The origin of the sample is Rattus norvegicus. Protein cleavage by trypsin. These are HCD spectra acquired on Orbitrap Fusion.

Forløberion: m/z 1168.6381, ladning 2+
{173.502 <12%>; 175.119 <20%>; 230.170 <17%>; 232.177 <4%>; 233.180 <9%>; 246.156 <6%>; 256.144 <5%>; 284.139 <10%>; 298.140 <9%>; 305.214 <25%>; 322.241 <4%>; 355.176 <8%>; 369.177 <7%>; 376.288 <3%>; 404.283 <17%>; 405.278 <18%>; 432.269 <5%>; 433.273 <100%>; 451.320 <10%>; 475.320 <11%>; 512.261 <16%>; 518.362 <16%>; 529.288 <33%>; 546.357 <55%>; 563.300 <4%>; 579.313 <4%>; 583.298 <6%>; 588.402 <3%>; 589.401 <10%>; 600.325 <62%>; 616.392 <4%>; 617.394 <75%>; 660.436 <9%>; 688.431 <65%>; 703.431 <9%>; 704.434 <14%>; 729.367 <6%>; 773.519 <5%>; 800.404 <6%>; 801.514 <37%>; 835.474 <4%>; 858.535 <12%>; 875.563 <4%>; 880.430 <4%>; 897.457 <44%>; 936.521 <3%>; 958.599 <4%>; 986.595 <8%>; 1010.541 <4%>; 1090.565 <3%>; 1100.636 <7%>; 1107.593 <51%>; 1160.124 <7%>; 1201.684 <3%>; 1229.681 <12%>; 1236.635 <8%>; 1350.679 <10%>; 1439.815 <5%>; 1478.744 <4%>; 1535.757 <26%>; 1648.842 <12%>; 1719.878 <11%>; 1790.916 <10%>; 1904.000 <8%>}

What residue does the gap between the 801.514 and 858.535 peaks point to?
With a residue mass of 57.021, glycine (G) matches the gap of 57.021.

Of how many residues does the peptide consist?
It contains 19 residues.

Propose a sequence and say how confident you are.
(tmtpro)-QLAALGQNEPLPAEAPWAR (prob. 0.99)

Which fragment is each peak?
b1 (433.273); b3 (617.394); b4 (688.431); y5 (600.325); b2 (546.357); y10 (1107.593); y8 (897.457); b5 (801.514); y4 (529.288); y14 (1535.757); whole tag (305.214); y1 (175.119); a1 (405.278); y4-17 (512.261); a2 (518.362); b9 (1229.681); b6 (858.535); y15 (1648.842); y16 (1719.878); int(PW) (284.139); y12 (1350.679); a3 (589.401); y17 (1790.916); a4 (660.436); int(PAE) (298.140); y11 (1236.635); int(APW) (355.176); b7 (986.595); y18 (1904.000); b8 (1100.636); int(PAEA) (369.177); p-17^2 (1160.124); y2 (246.156); y6 (729.367); y5-17 (583.298); y7 (800.404); int(PW-28) (256.144); b11 (1439.815); a5 (773.519); y8-17 (880.430); int(PLPAEA) (579.313); y9 (1010.541); y13 (1478.744); a7 (958.599); y10-17 (1090.565); a9 (1201.684)

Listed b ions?
b1, b2, b3, b4, b5, b6, b7, b8, b9 and b11.

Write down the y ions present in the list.
y1, y2, y4, y5, y6, y7, y8, y9, y10, y11, y12, y13, y14, y15, y16, y17 and y18.